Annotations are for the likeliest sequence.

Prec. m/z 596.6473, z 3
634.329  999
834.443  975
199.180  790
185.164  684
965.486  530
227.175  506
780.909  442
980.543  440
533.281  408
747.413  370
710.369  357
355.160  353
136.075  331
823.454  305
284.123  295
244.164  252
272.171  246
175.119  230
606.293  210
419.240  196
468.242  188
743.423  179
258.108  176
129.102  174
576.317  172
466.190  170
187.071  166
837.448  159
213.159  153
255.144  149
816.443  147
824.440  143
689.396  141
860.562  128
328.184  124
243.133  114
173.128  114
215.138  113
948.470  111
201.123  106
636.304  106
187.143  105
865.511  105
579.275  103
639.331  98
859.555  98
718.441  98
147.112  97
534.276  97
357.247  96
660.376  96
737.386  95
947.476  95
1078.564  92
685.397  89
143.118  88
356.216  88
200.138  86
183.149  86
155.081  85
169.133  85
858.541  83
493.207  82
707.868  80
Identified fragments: 634.33 [y5]; 834.44 [y7]; 199.18 [a2]; 965.49 [y8]; 227.18 [b2]; 533.28 [y4]; 747.41 [y6]; 710.37 [b7]; 355.16 [int(PGEA)]; 823.45 [b8]; 284.12 [int(EPG)]; 272.17 [y2]; 175.12 [y1]; 419.24 [y3]; 468.24 [int(PGEAL)]; 258.11 [int(GEA)]; 187.07 [int(GE)]; 255.14 [y2-NH3]; 243.13 [int(LE)]; 173.13 [int(SL-CO)]; 215.14 [int(LT)]; 201.12 [int(SL)]; 187.14 [int(LT-CO)]; 639.33 [b6]; 947.48 [y8-H2O]; 1078.56 [y9]; 356.22 [b3]; 155.08 [int(PG)]
Suggested sequence: LLEPGEALMSLTNFPR
Probability: 90%
Monoisotopic mass: 1786.9288 Da | Error: -4.9 ppm | Bond coverage: 12 of 15 | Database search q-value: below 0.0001 | Protein: Glutamate--cysteine ligase (100121797, A0A7M7G6R7) | Protein's organism: Nasonia vitripennis | Precursor neutral mass: 1786.920 Da | Order taken from the database: P4-E6
Apparently also in the isolation window: VIDFFTILPK (2+), giving 147.11 [y1]; 213.16 [b2]; 244.16 [y2]; 328.18 [b3]; 357.25 [y3]; 865.51 [y7]; 980.54 [y8]

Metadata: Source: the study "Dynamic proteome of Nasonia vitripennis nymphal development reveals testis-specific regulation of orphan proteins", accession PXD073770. In terms of species, the sample is from Nasonia vitripennis. The protease used was trypsin. Measured on Q Exactive HF.